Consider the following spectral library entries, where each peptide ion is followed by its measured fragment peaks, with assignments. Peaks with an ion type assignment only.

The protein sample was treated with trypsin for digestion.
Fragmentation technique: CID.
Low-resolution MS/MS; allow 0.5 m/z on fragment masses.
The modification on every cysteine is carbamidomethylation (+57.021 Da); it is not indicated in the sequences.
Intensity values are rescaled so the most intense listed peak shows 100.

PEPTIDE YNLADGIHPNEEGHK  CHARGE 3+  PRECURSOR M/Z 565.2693
278.20 15 "b2"
341.32 4 "y3"
391.29 6 "b3"
474.39 6 "y8++"
581.41 6 "y5-H2O"
613.00 5 "b11++"
616.98 45 "y11++"
652.55 73 "y12++"
700.10 9 "y13-H2O++"
709.10 100 "y13++"
766.07 18 "y14++"
810.42 6 "y7"
Probability: 0.99

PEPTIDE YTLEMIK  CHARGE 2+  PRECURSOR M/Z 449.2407
147.17 2 "y1"
237.16 23 "a2"
247.18 3 "b2-H2O"
260.28 2 "y2"
265.17 21 "b2"
360.21 4 "b3-H2O"
361.34 1 "b3-H2O M+1"
520.31 13 "y4"
521.27 2 "y4 M+1"
616.50 3 "y5-NH3"
633.41 100 "y5"
634.37 16 "y5 M+1"
733.38 3 "b6-H2O"
734.45 20 "y6"
735.47 4 "y6 M+1"
751.29 3 "b6"
Probability: 0.99